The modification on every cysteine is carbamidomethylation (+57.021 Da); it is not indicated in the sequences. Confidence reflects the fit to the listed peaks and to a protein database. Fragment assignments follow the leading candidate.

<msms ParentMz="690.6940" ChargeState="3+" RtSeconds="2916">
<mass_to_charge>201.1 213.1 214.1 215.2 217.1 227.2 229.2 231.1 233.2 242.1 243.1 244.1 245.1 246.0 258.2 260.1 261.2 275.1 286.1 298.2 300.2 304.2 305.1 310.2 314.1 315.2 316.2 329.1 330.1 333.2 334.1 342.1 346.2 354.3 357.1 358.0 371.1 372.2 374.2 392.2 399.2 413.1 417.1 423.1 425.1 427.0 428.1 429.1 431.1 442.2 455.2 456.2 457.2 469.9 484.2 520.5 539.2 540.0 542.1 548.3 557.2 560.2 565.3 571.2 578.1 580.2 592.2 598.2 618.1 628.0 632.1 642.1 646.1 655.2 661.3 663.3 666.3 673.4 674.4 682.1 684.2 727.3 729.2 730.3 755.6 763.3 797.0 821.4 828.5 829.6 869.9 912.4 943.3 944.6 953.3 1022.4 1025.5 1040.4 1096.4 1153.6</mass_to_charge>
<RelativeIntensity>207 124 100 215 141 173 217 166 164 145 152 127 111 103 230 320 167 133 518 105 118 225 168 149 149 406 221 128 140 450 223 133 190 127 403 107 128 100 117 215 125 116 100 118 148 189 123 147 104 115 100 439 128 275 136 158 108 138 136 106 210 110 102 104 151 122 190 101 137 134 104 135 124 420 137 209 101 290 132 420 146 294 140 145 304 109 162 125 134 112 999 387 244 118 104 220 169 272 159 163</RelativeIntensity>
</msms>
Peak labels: 260.1 [y2 +IK], 456.2 [y4 +PV], 729.2 [y6 +SW], 828.5 [y7 +V], 540.0 [y9^2 +HL], 661.3 [y12^2 +GGE], 755.6 [y14^2 +GM], 869.9 [y16^2 +PM], 333.2 [b3 +GKF], 565.3 [b11^2], 315.2 [b3-18], 457.2 [y4 M+1]
Candidates:
* GKFPMGMGGEHLVSWPVIK | 0.99
Mods: none | Calculated mass: 2069.0591 Da | Precursor mass error: +0.5 ppm | Matched intensity: 20% | Backbone bonds with an ion: 9 of 18 | Source protein: Agmatinase (speB, P70999) | Location: 102-120 | Taxon: Bacillus subtilis

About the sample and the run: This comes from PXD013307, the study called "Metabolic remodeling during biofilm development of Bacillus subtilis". Sample: Bacillus subtilis subsp. subtilis NCIB 3610 = ATCC 6051 = DSM 10. Conditions of this sample: strain: NCIB 3610; material: pellicle biofilm cells; time: 32 h. Digestion of the proteins employed trypsin. Spectra were acquired by HCD fragmentation. The fragment scans are low resolution (about ±0.5 m/z).